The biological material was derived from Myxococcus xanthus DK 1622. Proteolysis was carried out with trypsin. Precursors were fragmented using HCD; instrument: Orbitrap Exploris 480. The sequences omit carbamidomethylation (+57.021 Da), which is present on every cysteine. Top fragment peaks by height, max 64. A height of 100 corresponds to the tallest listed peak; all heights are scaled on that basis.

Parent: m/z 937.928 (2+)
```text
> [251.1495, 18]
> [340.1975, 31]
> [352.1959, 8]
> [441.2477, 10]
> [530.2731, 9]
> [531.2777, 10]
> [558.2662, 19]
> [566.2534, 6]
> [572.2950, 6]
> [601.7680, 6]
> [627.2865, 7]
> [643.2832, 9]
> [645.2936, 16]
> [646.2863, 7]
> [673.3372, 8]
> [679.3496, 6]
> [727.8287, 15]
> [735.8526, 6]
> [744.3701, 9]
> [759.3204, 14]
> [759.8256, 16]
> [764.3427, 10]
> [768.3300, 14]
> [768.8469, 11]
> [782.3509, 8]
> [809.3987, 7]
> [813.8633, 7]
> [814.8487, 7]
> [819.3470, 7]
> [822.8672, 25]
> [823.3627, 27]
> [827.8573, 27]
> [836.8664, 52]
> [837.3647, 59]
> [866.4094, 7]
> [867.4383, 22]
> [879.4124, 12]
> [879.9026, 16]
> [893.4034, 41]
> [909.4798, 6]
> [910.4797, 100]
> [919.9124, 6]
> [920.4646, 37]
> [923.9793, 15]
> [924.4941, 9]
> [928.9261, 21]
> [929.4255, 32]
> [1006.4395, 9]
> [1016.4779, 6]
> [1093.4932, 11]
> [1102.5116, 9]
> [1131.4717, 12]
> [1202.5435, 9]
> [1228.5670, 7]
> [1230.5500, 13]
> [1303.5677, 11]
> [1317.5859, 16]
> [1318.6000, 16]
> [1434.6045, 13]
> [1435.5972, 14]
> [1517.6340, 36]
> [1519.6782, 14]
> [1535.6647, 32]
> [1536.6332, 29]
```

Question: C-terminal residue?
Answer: A, that is, alanine.

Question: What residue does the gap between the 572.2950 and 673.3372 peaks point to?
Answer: Delta = 101.0422; match: threonine (T) (residue mass 101.0477).

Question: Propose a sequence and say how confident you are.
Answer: GSIYHSHSFDATMTHIA
Confidence in the match: firm

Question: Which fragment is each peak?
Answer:
HI internal 251.1495
y3 340.1975
THI internal 352.1959
y4 441.2477
a5 530.2731
b5 558.2662
b10^2+ 566.2534
y5 572.2950
b11^2+ 601.7680
b6-18 627.2865
b12-18^2+ 643.2832
b6 645.2936
y6 673.3372
y13^2+ 727.8287
y7 744.3701
b14-18^2+ 759.3204
b14-18^2+ M+1 759.8256
b7-18 764.3427
b14^2+ 768.3300
b7 782.3509
b15-18^2+ 827.8573
b15^2+ 836.8664
b15^2+ M+1 837.3647
b16^2+ 893.4034
precursor-18^2+ 928.9261
precursor-17^2+ 929.4255
b9 1016.4779
y10 1093.4932
b10 1131.4717
b11 1202.5435
y11 1230.5500
b12 1303.5677
y12 1317.5859
y12 M+1 1318.6000
b13 1434.6045
b13 M+1 1435.5972
b14-18 1517.6340
b14 1535.6647

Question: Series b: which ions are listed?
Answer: b5, b6, b7, b9, b10, b11, b12, b13, b14, b15 and b16.

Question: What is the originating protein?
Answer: 2-oxoisovalerate dehydrogenase complex, E1 component, beta subunit (MXAN_4565, Q1D3P0), residues 117 to 133.

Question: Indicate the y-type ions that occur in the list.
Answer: y3, y4, y5, y6, y7, y10, y11, y12 and y13.